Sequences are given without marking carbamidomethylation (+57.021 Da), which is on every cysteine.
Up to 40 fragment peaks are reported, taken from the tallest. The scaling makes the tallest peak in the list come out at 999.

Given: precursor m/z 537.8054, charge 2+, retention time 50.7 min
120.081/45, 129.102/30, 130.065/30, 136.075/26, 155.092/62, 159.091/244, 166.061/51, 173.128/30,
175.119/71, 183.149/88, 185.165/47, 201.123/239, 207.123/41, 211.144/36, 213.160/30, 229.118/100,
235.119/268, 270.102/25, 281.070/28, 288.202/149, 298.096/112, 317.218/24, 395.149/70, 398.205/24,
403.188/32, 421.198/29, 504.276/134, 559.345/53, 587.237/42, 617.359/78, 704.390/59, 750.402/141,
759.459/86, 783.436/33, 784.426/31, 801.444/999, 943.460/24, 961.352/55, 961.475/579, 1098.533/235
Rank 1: ESVTVELLGK
Probability correct: 90%
Next best: none close
Chemical formula: C47H83N11O17 | Calculated monoisotopic mass: 1073.5968 Da | Precursor mass error: -0.6 ppm | Backbone bonds with an ion: 3 of 9 | Precursor neutral mass: 1073.596 Da | Residues the ladder does not order: E1-V3, T4-V5, E6-L7, L8-K10
Assigned peaks:
y7 759.459
y5 559.345
y1-H2O 129.102
y3 317.218
Likely also present: VEWPHCPSISEIR/3 at m/z 537.26, with y1 175.119, b2 229.118, y2 288.202, y4 504.276, y5 617.359, y6 704.390, y7 801.444, y8 961.475, y9 1098.533

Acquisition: Material from Schistosoma mansoni was analysed. Sample details: material: esophageal fragment of adult worm; time: adult, 45 days after mouse infection. Proteins were cut into peptides with trypsin. Instrument | Q Exactive HF.